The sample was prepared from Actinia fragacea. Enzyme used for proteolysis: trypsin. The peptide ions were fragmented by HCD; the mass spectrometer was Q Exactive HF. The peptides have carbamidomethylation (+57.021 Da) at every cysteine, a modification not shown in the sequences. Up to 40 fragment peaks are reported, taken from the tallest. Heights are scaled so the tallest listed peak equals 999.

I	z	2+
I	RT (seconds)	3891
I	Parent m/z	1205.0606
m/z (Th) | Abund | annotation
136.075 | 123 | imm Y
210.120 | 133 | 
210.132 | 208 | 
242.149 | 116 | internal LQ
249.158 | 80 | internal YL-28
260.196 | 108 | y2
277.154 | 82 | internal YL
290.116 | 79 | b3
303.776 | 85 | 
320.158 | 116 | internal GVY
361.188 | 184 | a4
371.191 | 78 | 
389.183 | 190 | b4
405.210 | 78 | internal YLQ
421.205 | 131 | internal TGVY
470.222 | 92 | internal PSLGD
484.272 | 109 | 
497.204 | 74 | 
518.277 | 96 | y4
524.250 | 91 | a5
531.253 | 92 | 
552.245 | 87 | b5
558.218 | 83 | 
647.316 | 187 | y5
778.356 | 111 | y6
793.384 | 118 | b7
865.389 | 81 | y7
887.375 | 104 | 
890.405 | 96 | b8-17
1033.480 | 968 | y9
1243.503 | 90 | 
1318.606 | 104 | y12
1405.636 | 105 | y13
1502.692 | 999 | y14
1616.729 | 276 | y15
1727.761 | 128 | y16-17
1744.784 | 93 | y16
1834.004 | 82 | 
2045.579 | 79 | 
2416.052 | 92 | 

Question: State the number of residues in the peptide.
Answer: Residues: 22.

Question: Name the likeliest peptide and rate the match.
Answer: MTGVYLQNPSLGDPASMEEELK (very strong, 99%)

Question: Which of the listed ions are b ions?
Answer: b3, b4, b5 and b7.

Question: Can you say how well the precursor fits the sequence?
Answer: The error is -7.2 ppm relative to the theoretical m/z of 1205.0693.